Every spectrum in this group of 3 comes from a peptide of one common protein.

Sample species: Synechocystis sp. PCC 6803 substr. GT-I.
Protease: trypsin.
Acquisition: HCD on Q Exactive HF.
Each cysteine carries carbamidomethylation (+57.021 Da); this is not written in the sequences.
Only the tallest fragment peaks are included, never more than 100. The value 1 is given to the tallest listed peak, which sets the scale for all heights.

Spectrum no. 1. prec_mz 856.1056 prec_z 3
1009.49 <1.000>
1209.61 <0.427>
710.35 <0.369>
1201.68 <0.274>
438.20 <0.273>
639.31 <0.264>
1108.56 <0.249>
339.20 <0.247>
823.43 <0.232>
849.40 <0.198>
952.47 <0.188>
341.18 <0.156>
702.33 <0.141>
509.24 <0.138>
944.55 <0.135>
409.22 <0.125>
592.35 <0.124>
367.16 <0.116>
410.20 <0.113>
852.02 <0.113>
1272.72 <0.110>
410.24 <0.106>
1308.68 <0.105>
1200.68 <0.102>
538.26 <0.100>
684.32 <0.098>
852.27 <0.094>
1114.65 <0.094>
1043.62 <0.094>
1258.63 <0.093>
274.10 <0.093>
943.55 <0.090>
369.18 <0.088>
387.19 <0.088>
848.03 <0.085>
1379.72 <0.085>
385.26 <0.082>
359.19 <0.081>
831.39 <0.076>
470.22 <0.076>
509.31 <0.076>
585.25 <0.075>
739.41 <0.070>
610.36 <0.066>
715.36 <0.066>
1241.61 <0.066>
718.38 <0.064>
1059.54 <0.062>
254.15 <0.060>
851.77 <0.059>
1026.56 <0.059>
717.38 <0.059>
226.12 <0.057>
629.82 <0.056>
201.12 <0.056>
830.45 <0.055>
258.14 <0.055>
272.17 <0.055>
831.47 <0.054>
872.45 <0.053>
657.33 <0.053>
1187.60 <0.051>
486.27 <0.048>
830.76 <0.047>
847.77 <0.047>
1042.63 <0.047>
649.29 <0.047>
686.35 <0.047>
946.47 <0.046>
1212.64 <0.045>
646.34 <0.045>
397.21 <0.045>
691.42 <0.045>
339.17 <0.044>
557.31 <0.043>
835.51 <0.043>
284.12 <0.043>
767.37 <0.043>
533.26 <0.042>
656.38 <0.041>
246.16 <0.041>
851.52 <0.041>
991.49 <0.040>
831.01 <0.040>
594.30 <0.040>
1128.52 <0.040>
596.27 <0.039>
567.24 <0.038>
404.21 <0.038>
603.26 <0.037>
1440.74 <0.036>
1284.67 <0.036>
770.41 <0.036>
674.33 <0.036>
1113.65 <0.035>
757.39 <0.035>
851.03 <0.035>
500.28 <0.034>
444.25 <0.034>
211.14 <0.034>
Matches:
1. ESGITDVFPLQAVTVGEIATEYAR, very strong
Annotation:
201.12	int(VT)
211.14	int(PL)
246.16	y2+
258.14	int(SGI)
274.10	b3+
339.20	int(PLQ)
359.19	a4+
369.18	b4-H2O+
387.19	b4+
409.22	y3+
410.24	int(PLQA)
470.22	b5-H2O+
486.27	int(FPLQ)
509.31	int(PLQAV)
538.26	y4+
585.25	b6-H2O+
603.26	b6+
610.36	int(PLQAVT)
639.31	y5+
674.33	a7+
684.32	b7-H2O+
702.33	b7+
710.35	y6+
823.43	y7+
831.39	b8-H2O+
849.40	b8+
952.47	y8+
991.49	y9-H2O+
1009.49	y9+
1059.54	b10+
1108.56	y10+
1187.60	b11+
1209.61	y11+
1241.61	b12-NH3+
1258.63	b12+
1308.68	y12+
1379.72	y13+
1440.74	b14-H2O+

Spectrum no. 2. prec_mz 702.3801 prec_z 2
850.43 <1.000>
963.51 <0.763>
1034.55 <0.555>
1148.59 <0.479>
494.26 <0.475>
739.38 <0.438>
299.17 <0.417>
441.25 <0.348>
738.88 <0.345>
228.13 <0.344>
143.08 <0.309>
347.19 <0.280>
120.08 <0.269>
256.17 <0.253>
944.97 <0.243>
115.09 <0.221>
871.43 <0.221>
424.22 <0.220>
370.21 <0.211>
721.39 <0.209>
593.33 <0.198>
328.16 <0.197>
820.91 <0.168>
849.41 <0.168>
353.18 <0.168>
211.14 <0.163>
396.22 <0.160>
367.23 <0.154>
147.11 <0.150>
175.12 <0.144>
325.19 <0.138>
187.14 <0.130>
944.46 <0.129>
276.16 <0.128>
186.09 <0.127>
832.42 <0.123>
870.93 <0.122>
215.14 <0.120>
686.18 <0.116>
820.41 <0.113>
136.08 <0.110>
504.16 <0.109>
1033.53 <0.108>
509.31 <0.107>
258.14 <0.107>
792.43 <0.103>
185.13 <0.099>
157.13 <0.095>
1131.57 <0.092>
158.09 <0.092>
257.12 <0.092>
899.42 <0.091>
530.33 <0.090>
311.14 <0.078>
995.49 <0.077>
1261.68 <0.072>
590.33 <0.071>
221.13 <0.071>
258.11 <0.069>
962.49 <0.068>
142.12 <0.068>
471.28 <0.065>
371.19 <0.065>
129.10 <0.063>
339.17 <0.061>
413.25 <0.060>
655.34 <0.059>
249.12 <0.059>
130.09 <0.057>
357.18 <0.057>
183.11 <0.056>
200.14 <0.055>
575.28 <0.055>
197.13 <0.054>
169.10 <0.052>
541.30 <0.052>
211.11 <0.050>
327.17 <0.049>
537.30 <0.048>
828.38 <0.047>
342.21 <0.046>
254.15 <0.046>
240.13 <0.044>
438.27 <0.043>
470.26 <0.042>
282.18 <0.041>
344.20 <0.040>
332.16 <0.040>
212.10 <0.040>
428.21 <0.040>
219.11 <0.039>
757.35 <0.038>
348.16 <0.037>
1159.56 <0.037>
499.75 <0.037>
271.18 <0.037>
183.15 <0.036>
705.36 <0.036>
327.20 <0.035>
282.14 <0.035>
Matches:
1. AALNAIEQVFAEK, very strong
Annotation:
115.09	a2+
120.08	imm. F
129.10	y1-H2O+
130.09	y1-NH3+
143.08	b2+
147.11	y1+
157.13	int(AL-CO)
158.09	int(NA-CO)
185.13	int(AL)
186.09	int(NA)
200.14	int(LN-CO)
219.11	int(FA)
228.13	int(LN)
256.17	b3+
258.11	int(EQ)
258.14	y2-H2O+
276.16	y2+
299.17	int(ALN)
339.17	int(EQV-H2O)
342.21	a4+
347.19	y3+
348.16	int(FAE)
353.18	b4-NH3+
357.18	int(EQV)
370.21	b4+
371.19	int(IEQ)
413.25	a5+
424.22	b5-NH3+
428.21	int(NAIE)
441.25	b5+
470.26	int(IEQV)
494.26	y4+
537.30	b6-NH3+
593.33	y5+
721.39	y6+
832.42	y7-H2O+
850.43	y7+
963.51	y8+
1034.55	y9+
1131.57	y10-NH3+
1148.59	y10+
1261.68	y11+

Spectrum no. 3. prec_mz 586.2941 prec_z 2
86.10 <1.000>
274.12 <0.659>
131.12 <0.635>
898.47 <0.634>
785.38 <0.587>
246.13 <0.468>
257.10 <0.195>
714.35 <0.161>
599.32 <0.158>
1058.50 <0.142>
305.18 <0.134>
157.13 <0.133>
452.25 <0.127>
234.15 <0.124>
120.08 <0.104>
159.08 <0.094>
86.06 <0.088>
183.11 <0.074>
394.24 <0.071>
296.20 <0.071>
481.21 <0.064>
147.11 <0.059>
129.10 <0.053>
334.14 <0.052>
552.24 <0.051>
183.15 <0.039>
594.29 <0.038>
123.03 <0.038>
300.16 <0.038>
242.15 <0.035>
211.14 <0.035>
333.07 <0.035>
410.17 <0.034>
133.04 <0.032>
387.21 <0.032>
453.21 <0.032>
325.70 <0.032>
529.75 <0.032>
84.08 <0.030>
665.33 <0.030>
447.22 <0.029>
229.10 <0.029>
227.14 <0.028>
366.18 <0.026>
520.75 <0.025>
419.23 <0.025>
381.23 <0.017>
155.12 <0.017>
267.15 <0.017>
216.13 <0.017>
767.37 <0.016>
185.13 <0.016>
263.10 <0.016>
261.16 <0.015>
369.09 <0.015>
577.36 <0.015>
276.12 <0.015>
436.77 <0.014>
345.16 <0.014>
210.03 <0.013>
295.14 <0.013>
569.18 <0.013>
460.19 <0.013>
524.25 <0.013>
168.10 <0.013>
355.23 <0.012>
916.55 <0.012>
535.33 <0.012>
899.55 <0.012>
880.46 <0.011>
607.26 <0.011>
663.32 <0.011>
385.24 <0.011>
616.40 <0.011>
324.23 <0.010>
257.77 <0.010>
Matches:
1. LCIADFFASK, very strong
Annotation:
84.08	imm. K-NH3
86.10	imm. L/I
120.08	imm. F
129.10	y1-H2O+
133.04	imm. C(cam)
147.11	y1+
157.13	int(IA-CO)
185.13	int(IA)
216.13	y2-H2O+
234.15	y2+
246.13	a2+
263.10	int(DF)
267.15	int(FF-CO)
274.12	b2+
295.14	int(FF)
300.16	int(IAD)
305.18	y3+
334.14	int(ADF)
345.16	int(CIA)
366.18	int(FFA)
387.21	b3+
410.17	int(DFF)
447.22	int(IADF)
452.25	y4+
453.21	int(FFAS)
460.19	int(CIAD)
481.21	int(ADFF)
520.75	y9-H2O++
529.75	y9++
599.32	y5+
714.35	y6+
767.37	y7-H2O+
785.38	y7+
880.46	y8-H2O+
898.47	y8+
1058.50	y9+

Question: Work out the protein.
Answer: Methionine synthase (metH, Q55786).

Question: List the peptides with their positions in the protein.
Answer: AALNAIEQVFAEK (173-185), LCIADFFASK (1046-1055), ESGITDVFPLQAVTVGEIATEYAR (1056-1079).

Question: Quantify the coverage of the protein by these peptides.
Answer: 47 of 1195 residues, which is 4%.